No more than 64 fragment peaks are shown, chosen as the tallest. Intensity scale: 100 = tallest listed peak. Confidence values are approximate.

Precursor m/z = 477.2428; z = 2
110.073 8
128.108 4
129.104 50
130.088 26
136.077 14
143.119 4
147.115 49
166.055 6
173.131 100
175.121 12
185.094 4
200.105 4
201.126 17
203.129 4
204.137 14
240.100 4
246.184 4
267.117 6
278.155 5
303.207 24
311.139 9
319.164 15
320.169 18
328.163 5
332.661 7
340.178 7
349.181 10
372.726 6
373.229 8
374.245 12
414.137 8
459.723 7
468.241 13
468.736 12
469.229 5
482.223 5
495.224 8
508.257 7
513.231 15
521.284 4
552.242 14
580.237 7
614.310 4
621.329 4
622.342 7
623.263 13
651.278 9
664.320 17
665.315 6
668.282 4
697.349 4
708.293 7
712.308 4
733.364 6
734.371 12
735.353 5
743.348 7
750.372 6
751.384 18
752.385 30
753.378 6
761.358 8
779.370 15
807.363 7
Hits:
1. QQAIDAGVK plus an aluminium ion in place of three protons (+23.958 Da), site not determined - 90%
Neutral mass: 952.471 Da
Interpreted peaks: y1 (147.12); y2 (246.18); y3 (303.21); y4 (374.25); y5 (513.23); y7 (697.35); y7++ (349.18); b3 (328.16); b5 (580.24); b6 (651.28); b7 (708.29); b8 (807.36); y1-H2O (129.10); y1-NH3 (130.09); y5-H2O (495.22); y7-H2O++ (340.18); b2-NH3 (240.10); b3-NH3 (311.14); a5 (552.24); a8 (779.37); precursor-H2O++ (468.24); precursor-NH3++ (468.74)

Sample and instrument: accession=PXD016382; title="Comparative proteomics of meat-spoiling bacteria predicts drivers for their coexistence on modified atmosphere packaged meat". Sample conditions: material: bacterial cells; medium: meat simulation medium; time: exponential growth phase. Protein cleavage by trypsin. MS/MS on Q Exactive HF-X, fragmentation by HCD.